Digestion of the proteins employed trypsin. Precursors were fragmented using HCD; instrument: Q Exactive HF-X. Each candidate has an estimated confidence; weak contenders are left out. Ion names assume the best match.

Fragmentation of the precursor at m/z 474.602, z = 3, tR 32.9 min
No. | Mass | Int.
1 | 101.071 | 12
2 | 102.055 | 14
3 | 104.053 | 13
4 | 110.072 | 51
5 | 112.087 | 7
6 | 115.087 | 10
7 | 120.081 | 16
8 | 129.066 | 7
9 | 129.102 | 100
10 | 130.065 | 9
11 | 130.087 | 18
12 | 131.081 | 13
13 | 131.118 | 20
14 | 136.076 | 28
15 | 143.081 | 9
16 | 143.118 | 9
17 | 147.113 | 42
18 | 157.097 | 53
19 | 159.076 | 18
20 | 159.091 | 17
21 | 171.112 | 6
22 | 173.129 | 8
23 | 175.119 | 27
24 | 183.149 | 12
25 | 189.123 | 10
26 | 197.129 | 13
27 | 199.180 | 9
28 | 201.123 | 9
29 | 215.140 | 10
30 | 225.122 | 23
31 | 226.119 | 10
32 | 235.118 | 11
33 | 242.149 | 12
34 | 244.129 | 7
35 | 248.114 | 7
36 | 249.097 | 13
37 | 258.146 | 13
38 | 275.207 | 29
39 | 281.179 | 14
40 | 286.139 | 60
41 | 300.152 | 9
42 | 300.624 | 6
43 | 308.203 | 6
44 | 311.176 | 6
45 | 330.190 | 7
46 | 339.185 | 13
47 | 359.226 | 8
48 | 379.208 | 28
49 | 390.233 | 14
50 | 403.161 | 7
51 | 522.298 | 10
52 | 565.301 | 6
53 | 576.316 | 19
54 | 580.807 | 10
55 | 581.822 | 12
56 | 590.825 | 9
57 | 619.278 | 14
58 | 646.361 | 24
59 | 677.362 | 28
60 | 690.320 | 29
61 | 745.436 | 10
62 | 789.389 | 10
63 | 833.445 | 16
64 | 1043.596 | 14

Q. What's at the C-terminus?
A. It is lysine (K).

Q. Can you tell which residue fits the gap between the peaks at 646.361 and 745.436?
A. The peaks are 99.075 apart, matching valine (V) with residue mass 99.068.

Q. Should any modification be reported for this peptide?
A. No, nothing to report.

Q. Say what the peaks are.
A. 147.113: y(1), 275.207: y(2), 390.233: y(3), 576.316: y(4), 677.362: y(5), 339.185: y(5)(2+), 833.445: y(7), 1043.596: y(9), 522.298: y(9)(2+), 590.825: y(10)(2+), 242.149: b(2), 379.208: b(3), 646.361: b(6), 745.436: b(7), 129.102: y(1)-18, 130.087: y(1)-17, 581.822: y(10)-18(2+), 225.122: b(2)-17, 565.301: b(10)-18(2+), 258.146: GVT internal, 403.161: TWD internal, 101.071: immonium Q, 110.072: immonium H, 159.091: immonium W

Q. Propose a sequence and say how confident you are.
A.
#1 LQHPLGVTWDKK - confident

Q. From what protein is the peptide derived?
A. NHL repeat-containing protein 2 (NHLRC2, Q8NBF2), residues 474 to 485.

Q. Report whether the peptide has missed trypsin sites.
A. 1 altogether: after K11.

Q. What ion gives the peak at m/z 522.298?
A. Ion: y(9)(2+). m/z: 522.298. Corresponds to the last 9 residues (PLGVTWDKK), charge 2+.